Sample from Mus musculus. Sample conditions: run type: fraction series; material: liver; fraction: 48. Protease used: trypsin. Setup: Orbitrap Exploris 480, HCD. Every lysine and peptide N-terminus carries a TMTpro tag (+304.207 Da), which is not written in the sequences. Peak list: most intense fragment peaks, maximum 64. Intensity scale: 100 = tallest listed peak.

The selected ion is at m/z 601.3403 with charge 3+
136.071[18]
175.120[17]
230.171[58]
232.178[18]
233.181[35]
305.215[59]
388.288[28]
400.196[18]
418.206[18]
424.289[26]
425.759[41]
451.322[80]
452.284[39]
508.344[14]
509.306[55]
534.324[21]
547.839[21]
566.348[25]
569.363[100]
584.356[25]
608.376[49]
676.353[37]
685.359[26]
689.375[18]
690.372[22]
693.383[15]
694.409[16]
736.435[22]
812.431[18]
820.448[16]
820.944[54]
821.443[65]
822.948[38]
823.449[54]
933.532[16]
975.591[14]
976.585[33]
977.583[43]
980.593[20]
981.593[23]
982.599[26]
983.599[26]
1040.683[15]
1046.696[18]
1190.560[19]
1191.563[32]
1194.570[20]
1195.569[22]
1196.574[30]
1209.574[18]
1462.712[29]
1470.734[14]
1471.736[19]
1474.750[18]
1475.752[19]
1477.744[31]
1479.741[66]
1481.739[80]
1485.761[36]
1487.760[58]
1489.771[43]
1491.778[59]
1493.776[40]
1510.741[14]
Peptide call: FGVQTDRQDK
Posterior probability: 0.90
Matched intensity: 23%
Bonds covered: 8 of 9
From protein: Src substrate cortactin (Cttn, Q60598)
Organism: Mus musculus
Explained peaks:
- intact tag, 305.215
- a1+, 424.289
- y4++, 425.759
- y1+, 451.322
- b1+, 452.284
- b2+, 509.306
- y2+, 566.348
- b3+, 608.376
- b9++, 676.353
- y3+, 694.409
- b4+, 736.435
- b5-NH3+, 820.448